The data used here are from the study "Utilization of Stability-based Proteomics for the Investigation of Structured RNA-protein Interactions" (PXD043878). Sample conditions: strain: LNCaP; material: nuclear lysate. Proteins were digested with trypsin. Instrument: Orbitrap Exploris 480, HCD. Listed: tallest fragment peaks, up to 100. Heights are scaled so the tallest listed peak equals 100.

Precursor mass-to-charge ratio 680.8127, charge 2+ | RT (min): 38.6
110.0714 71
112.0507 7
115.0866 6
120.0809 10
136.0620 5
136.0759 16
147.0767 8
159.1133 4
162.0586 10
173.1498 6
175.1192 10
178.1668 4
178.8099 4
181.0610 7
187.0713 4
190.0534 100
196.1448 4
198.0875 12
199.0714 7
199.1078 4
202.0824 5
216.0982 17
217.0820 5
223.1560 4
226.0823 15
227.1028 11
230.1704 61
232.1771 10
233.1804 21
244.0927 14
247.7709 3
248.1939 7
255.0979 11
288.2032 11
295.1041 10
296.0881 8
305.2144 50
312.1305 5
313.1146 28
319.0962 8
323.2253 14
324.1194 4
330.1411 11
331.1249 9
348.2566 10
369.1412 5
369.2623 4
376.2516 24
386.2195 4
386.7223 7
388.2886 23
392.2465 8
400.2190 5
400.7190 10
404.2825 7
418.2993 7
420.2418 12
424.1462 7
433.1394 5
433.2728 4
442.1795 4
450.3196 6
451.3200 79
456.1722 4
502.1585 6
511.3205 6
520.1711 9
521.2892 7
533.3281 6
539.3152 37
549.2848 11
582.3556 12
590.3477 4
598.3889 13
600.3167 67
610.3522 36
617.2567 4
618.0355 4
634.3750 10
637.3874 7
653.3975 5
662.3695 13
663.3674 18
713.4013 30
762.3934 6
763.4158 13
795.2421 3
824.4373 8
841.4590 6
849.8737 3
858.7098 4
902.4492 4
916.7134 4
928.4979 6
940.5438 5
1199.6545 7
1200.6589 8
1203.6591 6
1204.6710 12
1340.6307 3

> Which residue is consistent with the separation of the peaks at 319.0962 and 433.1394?
A gap of 114.0432 fits asparagine (N), residue mass 114.0429.

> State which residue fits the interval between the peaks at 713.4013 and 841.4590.
Difference 128.0577, in line with glutamine (Q) (residue mass 128.0586).

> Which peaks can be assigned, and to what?
- 451.3200: y1 +K(+304.21)
- 600.3167: y2 +C(+45.99)
- 713.4013: y3 +L
- 841.4590: y4 +Q
- 928.4979: y5 +S
- 190.0534: b1 +(+42.01)-M(+15.99)
- 319.0962: b2 +E
- 433.1394: b3 +N
- 520.1711: b4 +S
- 824.4373: y4-NH3
- 255.0979: b2-CH4SO
- 369.1412: b3-CH4SO
- 456.1722: b4-CH4SO
- 502.1585: b4-H2O
- 162.0586: a1
- 312.1305: internal NSQ-H2O
- 313.1146: internal ENS-H2O
- 330.1411: internal NSQ
- 331.1249: internal ENS
- 305.2144: intact tag

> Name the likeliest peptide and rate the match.
(+42.01)-M(+15.99)ENSQLC(+45.99)K(+304.21) (confidence 99%)

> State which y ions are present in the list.
y1, y2, y3, y4 and y5.

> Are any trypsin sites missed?
No site was missed.

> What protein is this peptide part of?
Heterogeneous nuclear ribonucleoprotein A0 (HNRNPA0, Q13151), residues 1 to 8.